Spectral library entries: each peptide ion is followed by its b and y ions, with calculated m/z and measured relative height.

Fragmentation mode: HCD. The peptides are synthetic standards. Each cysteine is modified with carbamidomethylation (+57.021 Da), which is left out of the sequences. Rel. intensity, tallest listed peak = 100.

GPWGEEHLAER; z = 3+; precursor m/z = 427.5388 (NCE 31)
```text
470.728(100) y8^2+
563.767(57) y9^2+
488.283(43) y4
375.199(43) y3
155.081(35) b2
625.342(28) y5
313.174(25) y5^2+
175.119(24) y1
754.384(20) y6
940.448(17) y8
377.696(14) y6^2+
442.217(9) y7^2+
304.162(6) y2
883.427(5) y7
341.161(4) b3
```

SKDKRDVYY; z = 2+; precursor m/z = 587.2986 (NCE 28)
```text
496.762(100) b8^2+
958.463(39) y7
829.453(23) b7
345.145(21) y2
843.436(21) y6
331.161(14) b3
216.134(12) b2
415.230(12) b7^2+
992.516(10) b8
730.384(9) b6
182.081(9) y1
543.783(7) y8^2+
715.341(5) y5
479.735(3) y7^2+
365.696(3) b6^2+
615.357(2) b5
422.222(1) y6^2+
459.256(1) b4
```

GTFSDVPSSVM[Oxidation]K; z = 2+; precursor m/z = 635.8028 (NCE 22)
```text
664.333(100) y6
607.272(28) b6
965.461(19) y9
556.768(18) y10^2+
878.429(14) y8
763.402(14) y7
508.204(8) b5
393.177(5) b4
294.148(4) y2
1112.529(4) y10
159.076(3) b2
567.281(3) y5
306.145(2) b3
147.113(2) y1
480.249(2) y4
1124.493(1) b11
977.457(1) b10
704.325(1) b7
791.357(1) b8
483.234(1) y9^2+
332.670(1) y6^2+
382.205(1) y7^2+
```

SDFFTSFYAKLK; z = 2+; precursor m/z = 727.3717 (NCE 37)
```text
350.135(100) b3
203.066(96) b2
957.540(93) y8
856.493(66) y7
388.292(57) y3
459.329(52) y4
260.197(48) y2
622.392(43) y5
147.113(36) y1
1104.609(33) y9
769.461(31) y6
598.251(6) b5
1251.677(5) y10
497.203(3) b4
552.808(3) y9^2+
479.274(3) y8^2+
385.234(2) y6^2+
```

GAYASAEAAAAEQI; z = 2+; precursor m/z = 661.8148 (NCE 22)
```text
260.160(100) y2
863.389(86) b10
792.352(83) b9
363.166(67) b4
292.129(67) b3
934.427(64) b11
1063.469(61) b12
531.277(58) y5
460.240(56) y4
602.314(54) y6
721.315(53) b8
132.102(45) y1
650.278(40) b7
450.198(36) b5
521.235(33) b6
802.394(28) y8
673.352(27) y7
960.463(26) y10
389.203(25) y3
873.431(22) y9
1031.500(15) y11
```

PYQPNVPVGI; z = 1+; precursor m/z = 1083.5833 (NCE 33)
```text
389.182(100) b3
385.245(57) y4
261.123(36) b2
699.346(28) b6
600.278(20) b5
695.409(13) y7
484.313(8) y5
486.235(6) b4
796.399(3) b7
288.192(2) y3
895.467(2) b8
```

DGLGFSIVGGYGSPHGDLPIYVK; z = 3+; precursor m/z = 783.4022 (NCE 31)
```text
780.396(100) y15^2+
829.930(95) y16^2+
929.989(65) y18^2+
343.161(42) b4
1138.625(36) y10
286.140(35) b3
751.886(34) y14^2+
147.113(33) y1
886.473(31) y17^2+
246.181(29) y2
619.381(26) y5
569.816(24) y10^2+
1032.033(23) y20^2+
409.245(22) y3
904.514(18) y8
490.230(17) b5
732.465(15) y6
641.843(13) y12^2+
1282.679(13) y12
1559.785(11) y15
723.375(10) y13^2+
521.290(10) y9^2+
173.056(9) b2
1041.573(8) y9
```

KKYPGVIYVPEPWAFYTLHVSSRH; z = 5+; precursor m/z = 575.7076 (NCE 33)
```text
659.339(100) y11^2+
524.813(73) b9^2+
585.310(65) y5
623.820(55) y10^2+
722.369(52) y6
534.272(52) y13^3+
486.242(50) y4
550.286(48) y9^2+
156.077(43) y1
637.861(40) b11^2+
800.905(36) y13^2+
752.378(34) y12^2+
361.688(33) y6^2+
475.279(32) b8^2+
129.102(23) b2^2+
936.501(22) y8
468.754(21) y8^2+
1048.619(20) b9
835.453(17) y7
949.551(14) b8
673.403(14) b6
786.487(13) b7
418.230(12) y7^2+
393.747(11) b7^2+
573.340(11) b10^2+
1099.564(10) y9
574.335(10) b5
420.261(10) b3
686.387(9) b12^2+
293.159(8) y5^2+
399.210(7) y3
337.205(5) b6^2+
1246.633(5) y10
517.313(5) b4
1317.670(4) y11
257.197(3) b2
200.109(3) y3^2+
312.178(3) y2
913.952(3) y15^2+
416.216(2) y10^3+
814.945(2) b14^2+
1101.560(2) y18^2+
350.211(1) b9^3+
```

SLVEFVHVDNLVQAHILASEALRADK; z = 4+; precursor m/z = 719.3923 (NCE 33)
```text
201.123(100) b2
892.149(62) y24^3+
734.066(44) y20^3+
1073.595(34) y10
734.723(30) b20^3+
859.126(30) y23^3+
960.511(27) y9
982.532(23) y18^2+
662.373(19) y12^2+
761.920(18) y14^2+
1032.066(18) y19^2+
816.112(18) y22^3+
1100.595(18) y20^2+
889.474(18) y8
811.455(14) y15^2+
1101.581(14) b20^2+
1186.679(13) y11
697.891(13) y13^2+
767.089(13) y21^3+
300.192(12) b3
802.442(11) y7
147.113(8) y1
925.018(8) y17^2+
673.399(6) y6
429.234(6) b4
489.278(6) y4
812.430(6) b7
1253.652(5) b11
1352.721(5) b12
1140.568(5) b10
441.917(4) y12^3+
1323.738(4) y12
602.362(4) y5
537.301(4) y10^2+
627.330(4) b11^2+
593.843(4) y11^2+
844.941(3) b15^2+
541.306(3) y15^3+
576.303(3) b5
867.997(3) y16^2+
570.788(3) b10^2+
1026.526(3) b9
337.203(3) y6^2+
1394.775(2) y13
691.709(2) b19^3+
1522.834(2) y14
445.241(2) y8^2+
333.177(2) y3
675.371(2) b6
480.759(2) y9^2+
655.357(2) y18^3+
513.766(2) b9^2+
262.140(1) y2
```

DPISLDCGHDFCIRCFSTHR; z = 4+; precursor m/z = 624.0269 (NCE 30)
```text
723.312(100) y17^3+
761.007(31) y18^3+
694.294(31) b17^3+
694.301(31) y16^3+
656.607(19) y15^3+
213.087(18) b2
618.264(17) y14^3+
749.838(10) y11^2+
846.878(9) y13^2+
326.171(9) b3
984.407(7) y15^2+
692.324(7) y10^2+
175.119(6) y1
926.893(5) y14^2+
818.367(5) y12^2+
647.326(4) y5
413.203(3) b4
564.921(3) y13^3+
545.914(2) y12^3+
618.790(2) y9^2+
```

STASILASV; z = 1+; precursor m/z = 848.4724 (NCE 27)
```text
460.240(100) b5
573.324(93) b6
644.361(64) b7
347.156(54) b4
389.239(30) y4
731.393(24) b8
205.118(21) y2
502.324(12) y5
260.124(12) b3
276.155(8) y3
189.087(5) b2
589.356(5) y6
```